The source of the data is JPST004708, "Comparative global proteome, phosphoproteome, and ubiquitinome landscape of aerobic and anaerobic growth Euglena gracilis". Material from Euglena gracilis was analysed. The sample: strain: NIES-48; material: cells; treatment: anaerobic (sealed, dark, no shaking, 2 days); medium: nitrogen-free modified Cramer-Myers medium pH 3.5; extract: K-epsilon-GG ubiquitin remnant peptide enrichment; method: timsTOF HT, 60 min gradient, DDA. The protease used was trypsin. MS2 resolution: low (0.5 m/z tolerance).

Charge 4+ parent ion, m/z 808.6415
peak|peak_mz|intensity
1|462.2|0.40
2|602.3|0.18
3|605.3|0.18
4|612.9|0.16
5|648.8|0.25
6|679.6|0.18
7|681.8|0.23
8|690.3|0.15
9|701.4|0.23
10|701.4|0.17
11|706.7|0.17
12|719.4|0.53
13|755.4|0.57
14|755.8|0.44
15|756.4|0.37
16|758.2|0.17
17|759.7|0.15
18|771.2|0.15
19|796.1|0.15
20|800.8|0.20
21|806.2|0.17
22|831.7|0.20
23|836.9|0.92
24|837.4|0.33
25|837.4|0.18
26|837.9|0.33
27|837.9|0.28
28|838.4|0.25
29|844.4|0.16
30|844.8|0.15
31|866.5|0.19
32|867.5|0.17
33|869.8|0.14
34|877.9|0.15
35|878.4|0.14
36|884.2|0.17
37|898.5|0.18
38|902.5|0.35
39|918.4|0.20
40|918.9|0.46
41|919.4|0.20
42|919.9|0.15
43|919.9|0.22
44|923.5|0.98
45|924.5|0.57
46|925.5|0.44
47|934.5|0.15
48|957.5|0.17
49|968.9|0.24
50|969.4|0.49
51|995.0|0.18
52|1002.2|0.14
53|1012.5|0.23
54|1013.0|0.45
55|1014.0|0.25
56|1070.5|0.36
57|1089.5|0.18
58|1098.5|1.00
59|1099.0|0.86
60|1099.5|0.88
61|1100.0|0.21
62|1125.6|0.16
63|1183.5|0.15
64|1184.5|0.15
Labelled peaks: 462.2 b(8)++; 602.3 y(5)+; 701.4 b(6)-H2O+; 719.4 b(6)+; 755.4 y(12)++; 836.9 y(13)++; 866.5 b(7)+; 902.5 y(8)+; 918.9 y(14)++; 923.5 b(8)+; 924.5 b(8)+ isotope; 969.4 y(15)++; 1013.0 y(16)++; 1070.5 y(17)++; 1098.5 y(18)++; 1183.5 y(20)++
Candidates:
  NLKYTVFGLGDSTYYFYC[+57.0215]HTAKQIDAR (very high, 99%)
Mods: carbamidomethylation on C18
Calculated monoisotopic mass: 3230.5495 Da
Backbone bonds with an ion: 12 of 26
Residues the ladder does not order: N1-V6, F16-H19, T20-K22, Q23-R27